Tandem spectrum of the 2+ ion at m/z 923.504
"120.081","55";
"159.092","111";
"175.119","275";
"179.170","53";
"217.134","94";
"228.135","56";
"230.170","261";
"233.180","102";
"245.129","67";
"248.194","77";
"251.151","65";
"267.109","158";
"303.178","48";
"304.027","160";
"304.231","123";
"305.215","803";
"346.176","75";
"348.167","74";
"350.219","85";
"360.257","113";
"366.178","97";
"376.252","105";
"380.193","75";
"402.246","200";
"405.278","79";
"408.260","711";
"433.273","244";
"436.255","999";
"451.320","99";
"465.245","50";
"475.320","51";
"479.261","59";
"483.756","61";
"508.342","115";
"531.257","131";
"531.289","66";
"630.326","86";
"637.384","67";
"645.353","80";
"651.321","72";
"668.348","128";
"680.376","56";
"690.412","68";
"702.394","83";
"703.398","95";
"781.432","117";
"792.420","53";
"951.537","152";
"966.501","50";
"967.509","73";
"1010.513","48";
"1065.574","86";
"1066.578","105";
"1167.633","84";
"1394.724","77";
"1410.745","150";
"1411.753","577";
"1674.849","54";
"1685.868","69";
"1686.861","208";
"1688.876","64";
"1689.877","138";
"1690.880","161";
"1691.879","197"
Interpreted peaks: y_1 +R = 175.119; y_2 +Q = 303.178; y_3 +V = 402.246; y_4 +E = 531.289; y_5 +H = 668.348; y_8 +AVI = 951.537; y_12 = 1410.745; b_1 +(tmtpro)-M = 436.255; b_3 +PF = 680.376; b_4 +T = 781.432; b_6 +NA = 966.501; b_7 +V = 1065.574; y_5-NH3 = 651.321; a_1 = 408.260; internal PFT = 346.176; internal HEV-H2O = 348.167; internal VIH = 350.219; internal HEV = 366.178; internal IHE = 380.193; internal VIHE = 479.261; internal PFTNA = 531.257; internal PFTNAV = 630.326; immonium F = 120.081; tag ion = 305.215; b_7 isotope = 1066.578
First choice: (tmtpro)-MPFTNAVIHEVQR (confidence 0.99)
Formula: C76[13C]7H133N21[15N]2O22S
Intensity explained: 52%
Bonds covered: 11 of 12
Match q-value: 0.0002
Observed mass: 1844.993 Da
Residues whose order the peaks leave open: P2-F3

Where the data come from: Sample source (organism): Rattus norvegicus. Proteins were cut into peptides with trypsin. These are HCD spectra acquired on Q Exactive HF.